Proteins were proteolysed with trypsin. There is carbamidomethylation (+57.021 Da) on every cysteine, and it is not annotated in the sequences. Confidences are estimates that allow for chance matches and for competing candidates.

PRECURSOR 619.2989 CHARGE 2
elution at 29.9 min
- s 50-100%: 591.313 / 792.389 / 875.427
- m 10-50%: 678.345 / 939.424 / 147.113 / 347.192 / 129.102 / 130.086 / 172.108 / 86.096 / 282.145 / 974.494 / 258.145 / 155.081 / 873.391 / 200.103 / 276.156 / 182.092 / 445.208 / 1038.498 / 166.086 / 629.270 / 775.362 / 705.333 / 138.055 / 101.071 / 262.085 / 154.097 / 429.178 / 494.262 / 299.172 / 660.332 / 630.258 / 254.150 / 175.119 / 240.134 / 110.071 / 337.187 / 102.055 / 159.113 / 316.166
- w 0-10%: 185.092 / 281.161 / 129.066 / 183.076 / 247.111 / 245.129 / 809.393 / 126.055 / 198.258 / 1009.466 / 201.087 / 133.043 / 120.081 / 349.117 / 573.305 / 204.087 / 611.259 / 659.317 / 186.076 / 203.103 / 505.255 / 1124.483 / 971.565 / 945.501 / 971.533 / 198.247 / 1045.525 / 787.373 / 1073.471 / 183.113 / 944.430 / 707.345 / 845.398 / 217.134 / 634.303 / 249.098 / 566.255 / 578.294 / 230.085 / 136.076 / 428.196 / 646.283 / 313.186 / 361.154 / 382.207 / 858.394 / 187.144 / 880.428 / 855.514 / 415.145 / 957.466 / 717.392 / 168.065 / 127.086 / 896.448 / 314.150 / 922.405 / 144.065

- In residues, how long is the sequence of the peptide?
  Its length is 11 residues.

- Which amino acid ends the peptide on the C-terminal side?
  Lysine, symbol K.

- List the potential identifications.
  QAVM[Oxidation]NSPFAEK (confident, 99%)

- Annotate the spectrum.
  101.07: a1
102.06: imm. E
120.08: imm. F
129.10: y1-H2O
130.09: y1-NH3
147.11: y1
172.11: a2
182.09: b2-H2O
183.08: b2-NH3
185.09: int. SP
200.10: b2
201.09: int. AE
217.13: int. PF-CO
245.13: int. PF
247.11: int. VM[Oxidation]
258.15: y2-H2O
262.09: int. M[Oxidation]N
276.16: y2
281.16: b3-H2O
282.15: b3-NH3
299.17: b3
316.17: int. PFA
347.19: y3
349.12: int. M[Oxidation]NS
361.15: int. VM[Oxidation]N
382.21: b4-CH4SO
428.20: b4-H2O
429.18: b4-NH3
445.21: int. PFAE
494.26: y4
573.31: y5-H2O
591.31: y5
629.27: b6-H2O
630.26: b6-NH3
660.33: y6-H2O
678.35: y6
775.36: y7-NH3
792.39: y7
873.39: b8-H2O
875.43: y8-CH4SO
922.41: y8-NH3
939.42: y8
944.43: b9-H2O
974.49: y9-CH4SO
1038.50: y9
1045.53: y10-CH4SO
1073.47: b10-H2O

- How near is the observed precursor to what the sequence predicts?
  The computed m/z is 619.2977; the error is therefore +1.9 ppm.

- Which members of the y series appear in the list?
  y1, y2, y3, y4, y5, y6, y7, y8 and y9.